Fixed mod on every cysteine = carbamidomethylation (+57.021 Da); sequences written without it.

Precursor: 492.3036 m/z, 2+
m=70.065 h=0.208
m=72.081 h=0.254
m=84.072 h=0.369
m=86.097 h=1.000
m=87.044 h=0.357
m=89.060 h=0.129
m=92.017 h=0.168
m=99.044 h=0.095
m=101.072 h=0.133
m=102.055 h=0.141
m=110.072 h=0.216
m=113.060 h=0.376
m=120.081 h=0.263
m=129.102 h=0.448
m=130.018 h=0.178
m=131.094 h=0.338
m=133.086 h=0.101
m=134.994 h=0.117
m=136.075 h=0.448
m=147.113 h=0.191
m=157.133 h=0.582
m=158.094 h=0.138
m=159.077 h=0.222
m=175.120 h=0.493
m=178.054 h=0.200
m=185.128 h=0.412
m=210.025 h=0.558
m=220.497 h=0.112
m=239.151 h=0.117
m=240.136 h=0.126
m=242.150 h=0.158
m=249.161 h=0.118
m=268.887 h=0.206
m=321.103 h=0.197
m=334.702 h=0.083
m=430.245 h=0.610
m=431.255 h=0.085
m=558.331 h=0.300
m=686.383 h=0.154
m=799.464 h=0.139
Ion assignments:
175.120,y1 +R
430.245,y4 +PSA
558.331,y5 +K
686.383,y6 +Q
799.464,y7 +L
185.128,b2 +AL
158.094,y1-NH3
334.702,y6-H2O++
157.133,a2
70.065,immonium P
86.097,immonium L/I
Proposed sequence: ALLQKPSAR [firm]
Formula: C43H78N14O12 | Error: +0.3 ppm | Intensity explained: 39% | Bonds covered: 5 of 8 | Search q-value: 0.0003 | Organism: Mus musculus

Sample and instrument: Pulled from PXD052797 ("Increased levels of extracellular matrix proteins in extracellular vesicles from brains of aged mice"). Sample source (organism): Mus musculus. Sample conditions: strain: C57BL/6J; material: brain extracellular vesicles. Digestion was done with trypsin. Instrument for these spectra: Q Exactive HF.